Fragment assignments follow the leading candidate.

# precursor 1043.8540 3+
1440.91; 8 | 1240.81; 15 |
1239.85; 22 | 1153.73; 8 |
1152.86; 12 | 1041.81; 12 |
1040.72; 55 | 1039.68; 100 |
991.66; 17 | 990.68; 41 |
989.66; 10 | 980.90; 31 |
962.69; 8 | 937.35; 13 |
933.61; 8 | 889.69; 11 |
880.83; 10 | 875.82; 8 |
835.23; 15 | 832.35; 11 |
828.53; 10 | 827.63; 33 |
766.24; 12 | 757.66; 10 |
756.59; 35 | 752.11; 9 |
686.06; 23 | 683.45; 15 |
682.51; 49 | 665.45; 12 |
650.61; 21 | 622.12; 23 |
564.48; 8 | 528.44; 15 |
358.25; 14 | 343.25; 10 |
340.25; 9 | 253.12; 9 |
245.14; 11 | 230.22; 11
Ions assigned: 343.25: y3 +PAR; 682.51: y6 +PQN; 1039.68: y9 +PFI; 1152.86: y10 +I; 1239.85: y11 +S; 358.25: b1 +[TMT6plex]-Q; 528.44: b3 +GL; 756.59: b5 +LD; 827.63: b6 +A; 990.68: b7 +Y; 564.48: b8++ +H; 622.12: b9++ +D; 650.61: b10++ +G; 686.06: b11++ +A; 766.24: b12++ +C[Carbamidomethyl]; 889.69: b14++ +C[Carbamidomethyl]S; 989.66: b16++ +LS; 665.45: y6-NH3; 937.35: b15-H2O++; 962.69: a7; 880.83: y15++ or b14-H2O++; 683.45: y6 isotope; 757.66: b5 isotope; 828.53: b6 isotope; 991.66: b7 isotope; 1040.72: y9 isotope; 1153.73: y10 isotope; 1240.81: y11 isotope
Best hit: [TMT6plex]-QGLLDAYHDGAC[Carbamidomethyl]C[Carbamidomethyl]SLSIPFIPQNPAR
Est. probability: 0.99
Runners-up: none close
Error: +0.9 ppm; Intensity explained: 81%; Bonds covered: 16 of 25; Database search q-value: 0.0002; Organism: Homo sapiens; Precursor neutral mass: 3128.540 Da

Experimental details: Species sampled: Homo sapiens. The digest was prepared with trypsin. Instrument used: Orbitrap Fusion. Fragmentation used: HCD. Fragment masses are of low resolution, good to about 0.5 m/z.